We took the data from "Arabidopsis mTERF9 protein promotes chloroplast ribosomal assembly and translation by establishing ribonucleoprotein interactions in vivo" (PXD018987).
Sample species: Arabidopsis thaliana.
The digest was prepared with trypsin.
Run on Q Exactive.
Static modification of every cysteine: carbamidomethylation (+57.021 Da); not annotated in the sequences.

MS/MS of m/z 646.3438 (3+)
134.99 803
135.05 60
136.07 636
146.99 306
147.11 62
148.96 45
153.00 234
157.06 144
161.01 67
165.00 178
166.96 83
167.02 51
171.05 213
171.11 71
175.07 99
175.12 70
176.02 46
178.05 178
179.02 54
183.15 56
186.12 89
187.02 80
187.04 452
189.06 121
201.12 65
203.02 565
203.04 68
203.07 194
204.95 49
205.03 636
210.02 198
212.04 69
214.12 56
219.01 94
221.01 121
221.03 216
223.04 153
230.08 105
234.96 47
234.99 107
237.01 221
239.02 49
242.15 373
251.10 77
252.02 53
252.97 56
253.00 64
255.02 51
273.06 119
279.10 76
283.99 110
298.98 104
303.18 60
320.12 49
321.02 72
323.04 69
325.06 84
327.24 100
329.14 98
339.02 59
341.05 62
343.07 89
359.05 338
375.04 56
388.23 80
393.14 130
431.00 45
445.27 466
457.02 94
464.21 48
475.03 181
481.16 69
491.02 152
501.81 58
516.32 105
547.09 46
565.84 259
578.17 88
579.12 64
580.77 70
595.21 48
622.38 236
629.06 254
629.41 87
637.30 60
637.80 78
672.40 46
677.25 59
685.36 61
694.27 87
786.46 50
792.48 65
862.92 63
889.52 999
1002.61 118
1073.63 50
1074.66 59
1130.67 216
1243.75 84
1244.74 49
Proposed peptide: SDYDNVIGALPYLKVNR (0.99)
Chemical formula: C87H137N23O27 | Calculated mass: 1936.0054 Da | Precursor mass error: +2.1 ppm | Backbone bonds with an ion: 14 of 16 | Precursor neutral mass: 1936.010 Da | Residues the ladder does not order: S1-D2, V15-N16
Marked peaks:
ion	m/z
imm(Y)	136.07
a2+	175.07
y1+	175.12
b2+	203.07
IGA internal	242.15
DNV internal	329.14
y3+	388.23
YDN internal	393.14
y7++	445.27
b4+	481.16
y8++	501.81
y4+	516.32
y10++	565.84
b5-NH3+	578.17
b5+	595.21
y11++	622.38
y5+	629.41
b6-NH3+	677.25
b6+	694.27
y14++	786.46
y6+	792.48
y7+	889.52
y8+	1002.61
y9+	1073.63
y10+	1130.67
y11+	1243.75